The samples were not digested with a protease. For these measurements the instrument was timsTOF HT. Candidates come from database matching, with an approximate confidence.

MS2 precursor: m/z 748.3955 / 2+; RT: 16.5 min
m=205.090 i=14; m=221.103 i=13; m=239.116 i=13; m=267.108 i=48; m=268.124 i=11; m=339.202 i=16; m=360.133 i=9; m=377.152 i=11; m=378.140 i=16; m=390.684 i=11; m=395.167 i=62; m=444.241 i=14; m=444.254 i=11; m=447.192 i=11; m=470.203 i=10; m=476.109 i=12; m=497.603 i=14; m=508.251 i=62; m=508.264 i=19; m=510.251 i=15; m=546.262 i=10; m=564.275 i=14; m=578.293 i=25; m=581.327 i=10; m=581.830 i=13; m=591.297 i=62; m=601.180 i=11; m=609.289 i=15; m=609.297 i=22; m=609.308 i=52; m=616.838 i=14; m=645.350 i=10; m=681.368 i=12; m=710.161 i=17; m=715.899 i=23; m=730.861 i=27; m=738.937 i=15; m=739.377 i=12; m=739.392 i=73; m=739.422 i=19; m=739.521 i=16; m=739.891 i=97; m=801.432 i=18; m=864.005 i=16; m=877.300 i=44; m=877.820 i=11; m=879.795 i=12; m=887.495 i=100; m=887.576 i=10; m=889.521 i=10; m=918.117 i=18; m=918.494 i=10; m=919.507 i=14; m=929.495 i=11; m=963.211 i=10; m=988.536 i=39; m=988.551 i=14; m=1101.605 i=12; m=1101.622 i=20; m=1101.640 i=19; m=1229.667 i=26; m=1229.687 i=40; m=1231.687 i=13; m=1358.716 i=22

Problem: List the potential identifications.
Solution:
1) HEQLTPLVRSAGTS: confident

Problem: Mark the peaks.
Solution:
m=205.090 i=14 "unknown"; m=221.103 i=13 "unknown"; m=239.116 i=13 "a2"; m=267.108 i=48 "b2"; m=268.124 i=11 "unknown"; m=339.202 i=16 "unknown"; m=360.133 i=9 "unknown"; m=377.152 i=11 "b3-H2O"; m=378.140 i=16 "b3-NH3"; m=390.684 i=11 "unknown"; m=395.167 i=62 "b3"; m=444.241 i=14 "unknown"; m=444.254 i=11 "y9 2+"; m=447.192 i=11 "unknown"; m=470.203 i=10 "unknown"; m=476.109 i=12 "unknown"; m=497.603 i=14 "unknown"; m=508.251 i=62 "b4"; m=508.264 i=19 "unknown"; m=510.251 i=15 "unknown"; m=546.262 i=10 "unknown"; m=564.275 i=14 "unknown"; m=578.293 i=25 "y6"; m=581.327 i=10 "b10 2+"; m=581.830 i=13 "b10 2+ M+1"; m=591.297 i=62 "b5-H2O"; m=601.180 i=11 "unknown"; m=609.289 i=15 "unknown"; m=609.297 i=22 "b5"; m=609.308 i=52 "unknown"; m=616.838 i=14 "b11 2+"; m=645.350 i=10 "b12 2+"; m=681.368 i=12 "unknown"; m=710.161 i=17 "unknown"; m=715.899 i=23 "unknown"; m=730.861 i=27 "unknown"; m=738.937 i=15 "unknown"; m=739.377 i=12 "unknown"; m=739.392 i=73 "prec-H2O 2+"; m=739.422 i=19 "unknown"; m=739.521 i=16 "unknown"; m=739.891 i=97 "prec-NH3 2+"; m=801.432 i=18 "b7-H2O"; m=864.005 i=16 "unknown"; m=877.300 i=44 "unknown"; m=877.820 i=11 "unknown"; m=879.795 i=12 "unknown"; m=887.495 i=100 "y9"; m=887.576 i=10 "unknown"; m=889.521 i=10 "unknown"; m=918.117 i=18 "unknown"; m=918.494 i=10 "b8"; m=919.507 i=14 "unknown"; m=929.495 i=11 "unknown"; m=963.211 i=10 "unknown"; m=988.536 i=39 "y10"; m=988.551 i=14 "unknown"; m=1101.605 i=12 "unknown"; m=1101.622 i=20 "y11"; m=1101.640 i=19 "unknown"; m=1229.667 i=26 "unknown"; m=1229.687 i=40 "y12"; m=1231.687 i=13 "unknown"; m=1358.716 i=22 "y13"

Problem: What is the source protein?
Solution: Apolipoprotein A-II (Apoa2, P09813), residues 69 to 82.